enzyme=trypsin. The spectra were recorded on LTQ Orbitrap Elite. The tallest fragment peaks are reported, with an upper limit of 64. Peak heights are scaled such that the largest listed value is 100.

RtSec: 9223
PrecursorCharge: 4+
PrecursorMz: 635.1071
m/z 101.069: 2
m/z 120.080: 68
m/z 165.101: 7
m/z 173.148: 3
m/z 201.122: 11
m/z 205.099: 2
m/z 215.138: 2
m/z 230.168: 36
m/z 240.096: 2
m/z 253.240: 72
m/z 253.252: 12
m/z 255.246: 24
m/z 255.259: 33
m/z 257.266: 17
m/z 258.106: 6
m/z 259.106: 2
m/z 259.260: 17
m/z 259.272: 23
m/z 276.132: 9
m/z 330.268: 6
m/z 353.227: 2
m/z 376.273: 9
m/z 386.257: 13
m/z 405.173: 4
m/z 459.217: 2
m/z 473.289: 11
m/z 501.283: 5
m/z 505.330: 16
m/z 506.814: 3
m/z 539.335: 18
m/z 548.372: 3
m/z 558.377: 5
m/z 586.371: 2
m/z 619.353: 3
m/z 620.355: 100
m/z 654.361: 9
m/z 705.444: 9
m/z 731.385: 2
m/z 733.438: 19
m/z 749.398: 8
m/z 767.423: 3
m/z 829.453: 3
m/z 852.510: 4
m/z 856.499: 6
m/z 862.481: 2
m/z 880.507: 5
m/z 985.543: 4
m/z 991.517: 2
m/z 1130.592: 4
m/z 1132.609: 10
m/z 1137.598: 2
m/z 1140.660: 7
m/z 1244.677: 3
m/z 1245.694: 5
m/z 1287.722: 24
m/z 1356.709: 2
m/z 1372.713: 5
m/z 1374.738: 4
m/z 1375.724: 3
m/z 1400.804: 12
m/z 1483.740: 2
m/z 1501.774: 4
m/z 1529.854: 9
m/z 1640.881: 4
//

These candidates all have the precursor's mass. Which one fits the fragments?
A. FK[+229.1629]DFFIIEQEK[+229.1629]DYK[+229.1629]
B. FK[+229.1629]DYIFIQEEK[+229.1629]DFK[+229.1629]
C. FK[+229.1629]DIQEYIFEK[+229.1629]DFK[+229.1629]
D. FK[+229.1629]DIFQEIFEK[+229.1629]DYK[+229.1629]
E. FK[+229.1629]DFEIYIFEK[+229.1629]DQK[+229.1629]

FK[+229.1629]DIFQEIFEK[+229.1629]DYK[+229.1629], listed as D.

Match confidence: 0.99
Annotated peaks: 101.069 is imm(Q), 120.080 is imm(F), 230.168 is tag ion, 240.096 is internal QE-H2O, 258.106 is internal QE, 276.132 is internal FQ, 376.273 is y1+, 405.173 is internal FQE, 473.289 is internal K[+229.1629]D, 505.330 is b2+, 539.335 is y2+, 586.371 is internal K[+229.1629]DI, 620.355 is b3+, 654.361 is y3+, 705.444 is a4+, 733.438 is b4+, 749.398 is internal FEK[+229.1629]D, 829.453 is y9++, 852.510 is a5+, 880.507 is b5+, 1137.598 is b7+, 1140.660 is y5+, 1287.722 is y6+, 1400.804 is y7+, 1529.854 is y8+, 1640.881 is y9-NH3+